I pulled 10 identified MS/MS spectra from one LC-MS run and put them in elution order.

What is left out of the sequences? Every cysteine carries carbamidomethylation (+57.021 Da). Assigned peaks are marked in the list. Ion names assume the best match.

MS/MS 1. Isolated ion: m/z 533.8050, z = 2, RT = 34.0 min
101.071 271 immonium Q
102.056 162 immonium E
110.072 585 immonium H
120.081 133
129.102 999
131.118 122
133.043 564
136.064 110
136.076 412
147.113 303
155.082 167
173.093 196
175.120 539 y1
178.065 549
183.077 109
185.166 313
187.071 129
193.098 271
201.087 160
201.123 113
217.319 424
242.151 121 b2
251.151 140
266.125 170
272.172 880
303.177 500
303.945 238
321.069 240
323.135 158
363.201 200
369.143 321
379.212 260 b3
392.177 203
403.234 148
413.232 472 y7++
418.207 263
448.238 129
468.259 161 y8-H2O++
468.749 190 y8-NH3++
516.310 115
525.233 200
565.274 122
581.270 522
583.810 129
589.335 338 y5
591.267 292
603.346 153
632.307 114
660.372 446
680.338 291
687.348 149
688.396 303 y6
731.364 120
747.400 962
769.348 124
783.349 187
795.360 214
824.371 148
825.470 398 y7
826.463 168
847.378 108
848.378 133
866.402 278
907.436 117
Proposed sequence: IQHVVESVR
Certainty: very strong, 99%
Chemical formula: C46H79N15O14
Mass error: +2.2 ppm
Residues whose order the peaks leave open: I1-Q2, V5-V8
Probably mixed in: CCSGSLVER, 2+, precursor 534.24. Ions: b2 321.07, y3 403.23, y5 603.35, y6 660.37, y7 747.40, y8 907.44

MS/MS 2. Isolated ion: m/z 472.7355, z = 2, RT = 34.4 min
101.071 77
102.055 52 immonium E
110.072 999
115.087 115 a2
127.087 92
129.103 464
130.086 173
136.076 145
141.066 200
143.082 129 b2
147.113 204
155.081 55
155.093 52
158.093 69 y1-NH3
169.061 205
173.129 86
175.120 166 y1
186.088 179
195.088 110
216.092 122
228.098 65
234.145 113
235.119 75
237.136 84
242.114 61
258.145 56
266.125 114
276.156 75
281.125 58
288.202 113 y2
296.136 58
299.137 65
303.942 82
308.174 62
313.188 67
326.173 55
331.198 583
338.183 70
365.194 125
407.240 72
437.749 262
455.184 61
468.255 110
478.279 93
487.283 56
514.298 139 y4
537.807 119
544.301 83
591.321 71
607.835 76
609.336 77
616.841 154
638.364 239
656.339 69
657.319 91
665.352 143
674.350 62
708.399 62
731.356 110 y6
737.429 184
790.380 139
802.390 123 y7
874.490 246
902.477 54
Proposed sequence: AAAGCPELR
Certainty: strong, 90%
Chemical formula: C38H65N13O13S
Mass error: +2.0 ppm
Residues whose order the peaks leave open: G4-C5, P6-E7
Probably mixed in: ANGTTVHVGIHPSK, 3+, precursor 473.26. Ions: y1 147.11, b2 186.09, y2 234.15, y3 331.20, y4 468.26, y6 638.36, y7 737.43, y8 874.49

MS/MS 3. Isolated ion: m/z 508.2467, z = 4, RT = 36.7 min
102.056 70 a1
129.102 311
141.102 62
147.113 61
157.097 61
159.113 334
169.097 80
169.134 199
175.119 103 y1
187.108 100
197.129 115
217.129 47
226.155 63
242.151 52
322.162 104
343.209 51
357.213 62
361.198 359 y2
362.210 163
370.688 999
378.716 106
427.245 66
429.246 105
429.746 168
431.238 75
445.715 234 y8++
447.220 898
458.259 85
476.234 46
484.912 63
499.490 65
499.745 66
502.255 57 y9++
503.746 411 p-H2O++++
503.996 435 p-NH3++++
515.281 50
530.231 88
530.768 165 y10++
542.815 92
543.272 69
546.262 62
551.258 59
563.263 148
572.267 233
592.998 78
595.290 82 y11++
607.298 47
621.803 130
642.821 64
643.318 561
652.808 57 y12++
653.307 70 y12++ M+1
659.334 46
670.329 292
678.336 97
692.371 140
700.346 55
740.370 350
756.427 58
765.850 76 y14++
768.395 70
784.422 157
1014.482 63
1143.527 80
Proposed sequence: ENKKPEDEGIGSGGRDWR
Certainty: very strong, 99%
Chemical formula: C84H132N28O31
Mass error: -1.8 ppm
Residues whose order the peaks leave open: E1-K4, P5-E6, G11-D16

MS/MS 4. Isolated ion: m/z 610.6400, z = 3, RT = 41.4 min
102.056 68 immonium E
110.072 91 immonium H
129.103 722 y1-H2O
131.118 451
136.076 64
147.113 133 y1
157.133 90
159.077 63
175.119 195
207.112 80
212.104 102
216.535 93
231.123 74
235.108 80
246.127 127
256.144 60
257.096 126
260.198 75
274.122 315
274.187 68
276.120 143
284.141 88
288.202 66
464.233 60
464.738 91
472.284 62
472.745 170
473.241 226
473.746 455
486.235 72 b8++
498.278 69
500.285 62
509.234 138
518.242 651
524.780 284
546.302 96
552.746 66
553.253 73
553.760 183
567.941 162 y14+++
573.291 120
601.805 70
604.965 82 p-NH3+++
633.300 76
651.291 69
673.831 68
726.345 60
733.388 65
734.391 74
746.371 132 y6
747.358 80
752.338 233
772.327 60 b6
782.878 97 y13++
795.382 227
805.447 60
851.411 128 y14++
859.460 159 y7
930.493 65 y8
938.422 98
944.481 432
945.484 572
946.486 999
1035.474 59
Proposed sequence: KHEDFDKAINVQEEK
Certainty: strong, 90%
Chemical formula: C79H124N22O28
Mass error: +1.4 ppm
Residues whose order the peaks leave open: E3-D6, N10-E14

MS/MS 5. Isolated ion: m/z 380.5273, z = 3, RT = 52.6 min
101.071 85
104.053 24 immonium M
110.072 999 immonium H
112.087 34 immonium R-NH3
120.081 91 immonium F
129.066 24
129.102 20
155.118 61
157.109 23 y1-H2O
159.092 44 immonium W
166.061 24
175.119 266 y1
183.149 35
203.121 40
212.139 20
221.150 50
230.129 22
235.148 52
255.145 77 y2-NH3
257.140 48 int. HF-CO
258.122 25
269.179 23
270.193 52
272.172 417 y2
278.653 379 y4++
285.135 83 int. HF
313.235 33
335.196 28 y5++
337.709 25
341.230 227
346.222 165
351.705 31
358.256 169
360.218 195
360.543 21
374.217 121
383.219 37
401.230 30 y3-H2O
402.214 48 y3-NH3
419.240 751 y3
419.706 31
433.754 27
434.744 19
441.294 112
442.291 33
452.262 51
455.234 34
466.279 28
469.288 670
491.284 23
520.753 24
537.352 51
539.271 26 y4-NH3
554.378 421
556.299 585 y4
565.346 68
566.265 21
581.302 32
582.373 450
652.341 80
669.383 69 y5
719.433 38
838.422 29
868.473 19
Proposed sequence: HWM[+15.9949]LHFPR
Certainty: strong, 90%
Chemical formula: C54H74N16O10S
Mass error: +9.3 ppm
Residues whose order the peaks leave open: H1-M3

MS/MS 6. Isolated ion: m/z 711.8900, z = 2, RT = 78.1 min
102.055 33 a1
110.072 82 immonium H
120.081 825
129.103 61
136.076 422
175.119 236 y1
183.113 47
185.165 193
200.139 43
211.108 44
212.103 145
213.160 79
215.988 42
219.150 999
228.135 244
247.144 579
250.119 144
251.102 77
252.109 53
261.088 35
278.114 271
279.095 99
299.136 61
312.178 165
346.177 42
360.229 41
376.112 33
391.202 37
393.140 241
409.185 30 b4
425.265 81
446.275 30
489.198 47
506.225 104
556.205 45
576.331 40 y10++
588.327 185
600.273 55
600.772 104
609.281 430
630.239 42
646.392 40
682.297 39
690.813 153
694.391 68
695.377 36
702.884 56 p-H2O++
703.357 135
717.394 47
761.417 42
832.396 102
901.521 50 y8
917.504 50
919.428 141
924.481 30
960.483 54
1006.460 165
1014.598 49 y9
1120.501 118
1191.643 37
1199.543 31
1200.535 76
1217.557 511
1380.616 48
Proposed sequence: EAAHLLNDALSIR
Certainty: strong, 90%
Chemical formula: C61H103N19O20
Mass error: +1.9 ppm
Residues whose order the peaks leave open: E1-A3, L6-I12

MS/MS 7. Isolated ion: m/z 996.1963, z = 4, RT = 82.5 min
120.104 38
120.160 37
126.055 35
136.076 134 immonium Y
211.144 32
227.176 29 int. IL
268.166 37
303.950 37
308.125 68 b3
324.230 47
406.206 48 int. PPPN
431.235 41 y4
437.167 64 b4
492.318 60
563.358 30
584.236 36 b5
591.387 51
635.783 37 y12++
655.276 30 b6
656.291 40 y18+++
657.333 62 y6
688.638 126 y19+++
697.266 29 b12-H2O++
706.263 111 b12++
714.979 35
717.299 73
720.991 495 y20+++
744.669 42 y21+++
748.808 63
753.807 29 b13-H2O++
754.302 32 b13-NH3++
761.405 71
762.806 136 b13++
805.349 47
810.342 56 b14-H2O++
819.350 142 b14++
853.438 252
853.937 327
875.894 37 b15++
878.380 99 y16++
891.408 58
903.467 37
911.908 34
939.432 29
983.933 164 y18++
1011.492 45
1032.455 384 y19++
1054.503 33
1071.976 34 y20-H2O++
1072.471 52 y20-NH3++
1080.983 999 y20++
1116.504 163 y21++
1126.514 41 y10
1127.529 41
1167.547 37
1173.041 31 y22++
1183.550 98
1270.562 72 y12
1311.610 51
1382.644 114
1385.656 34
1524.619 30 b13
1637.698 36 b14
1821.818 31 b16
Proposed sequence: SGYEFADDQHTCILIAPPPNPCLDGSHTCAPEGQAR
Certainty: strong, 90%
Chemical formula: C168H253N49O58S3
Mass error: +1.1 ppm
Residues whose order the peaks leave open: S1-Y3, D7-C12, P19-N20, P21-D24, G25-S26, H27-A30, P31-E32, G33-R36

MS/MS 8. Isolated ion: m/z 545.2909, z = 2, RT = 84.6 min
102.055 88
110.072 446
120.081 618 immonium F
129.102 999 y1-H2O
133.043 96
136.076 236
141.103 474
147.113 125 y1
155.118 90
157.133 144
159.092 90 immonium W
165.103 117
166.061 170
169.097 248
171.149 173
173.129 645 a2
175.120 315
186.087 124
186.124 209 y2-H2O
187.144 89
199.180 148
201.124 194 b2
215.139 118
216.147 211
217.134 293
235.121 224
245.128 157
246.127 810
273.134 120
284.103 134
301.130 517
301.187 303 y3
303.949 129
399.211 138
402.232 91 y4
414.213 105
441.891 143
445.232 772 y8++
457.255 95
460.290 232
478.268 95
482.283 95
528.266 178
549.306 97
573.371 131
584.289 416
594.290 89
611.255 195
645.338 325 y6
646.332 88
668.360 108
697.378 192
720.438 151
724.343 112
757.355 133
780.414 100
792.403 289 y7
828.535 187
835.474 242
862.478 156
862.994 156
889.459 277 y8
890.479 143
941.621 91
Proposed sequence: SLPFGWTPGK
Certainty: very strong, 99%
Chemical formula: C53H76N12O13
Mass error: +1.6 ppm
Residues whose order the peaks leave open: S1-L2, G5-W6, P8-G9

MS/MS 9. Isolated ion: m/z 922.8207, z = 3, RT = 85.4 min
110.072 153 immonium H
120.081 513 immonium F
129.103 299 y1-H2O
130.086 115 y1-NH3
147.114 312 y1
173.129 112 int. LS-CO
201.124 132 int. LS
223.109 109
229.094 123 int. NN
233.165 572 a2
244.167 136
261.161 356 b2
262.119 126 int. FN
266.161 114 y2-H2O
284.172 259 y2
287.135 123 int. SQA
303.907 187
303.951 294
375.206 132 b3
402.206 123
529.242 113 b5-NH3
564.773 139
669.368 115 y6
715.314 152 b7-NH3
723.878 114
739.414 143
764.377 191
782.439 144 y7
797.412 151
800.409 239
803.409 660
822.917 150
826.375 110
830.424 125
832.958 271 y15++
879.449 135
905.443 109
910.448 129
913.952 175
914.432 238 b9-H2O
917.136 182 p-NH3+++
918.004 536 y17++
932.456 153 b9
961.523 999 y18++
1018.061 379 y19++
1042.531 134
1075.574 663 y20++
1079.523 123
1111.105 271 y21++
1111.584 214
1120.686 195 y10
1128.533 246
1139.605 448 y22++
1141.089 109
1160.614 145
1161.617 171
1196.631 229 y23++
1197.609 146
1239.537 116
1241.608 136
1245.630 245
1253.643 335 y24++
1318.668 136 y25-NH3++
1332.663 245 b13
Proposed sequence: IFNNGADLSGITEENAPLKLSQAVHK
Certainty: very strong, 99%
Chemical formula: C121H196N34O40
Mass error: +2.0 ppm
Residues whose order the peaks leave open: I1-F2, G10-I11, T12-E13, E14-A16, P17-K19, S21-V24

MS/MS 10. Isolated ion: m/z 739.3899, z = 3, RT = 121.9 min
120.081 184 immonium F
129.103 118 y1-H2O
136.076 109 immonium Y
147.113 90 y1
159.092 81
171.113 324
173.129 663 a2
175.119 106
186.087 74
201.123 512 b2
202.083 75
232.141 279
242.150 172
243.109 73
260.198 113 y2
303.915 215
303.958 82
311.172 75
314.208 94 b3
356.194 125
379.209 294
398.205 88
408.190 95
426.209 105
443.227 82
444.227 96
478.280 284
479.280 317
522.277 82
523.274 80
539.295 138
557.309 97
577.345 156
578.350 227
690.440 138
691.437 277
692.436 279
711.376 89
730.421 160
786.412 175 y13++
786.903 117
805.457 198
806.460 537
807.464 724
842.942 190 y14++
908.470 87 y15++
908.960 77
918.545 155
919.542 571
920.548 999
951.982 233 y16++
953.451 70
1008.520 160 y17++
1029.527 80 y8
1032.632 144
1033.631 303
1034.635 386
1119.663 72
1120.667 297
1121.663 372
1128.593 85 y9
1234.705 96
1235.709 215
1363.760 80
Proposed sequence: SLLSMLSDLQVYKDSFELK
Certainty: very strong, 99%
Chemical formula: C100H162N22O32S
Mass error: +1.5 ppm
Residues whose order the peaks leave open: S1-L2, S7-Q10, Y12-E17

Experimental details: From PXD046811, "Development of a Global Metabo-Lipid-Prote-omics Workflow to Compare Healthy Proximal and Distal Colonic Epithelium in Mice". Organism(s): Mus musculus. Proximal and distal colonic epithelium of healthy wild-type mice were compared using a combined metabolomics, lipidomics and proteomics workflow. Each colon region was sampled from four mice in three biopsies each. The proteomics data are label-free. Sample conditions: genotype: wild type; health: healthy. Proteins were proteolysed with trypsin. Run on Q Exactive HF-X, fragmented with HCD.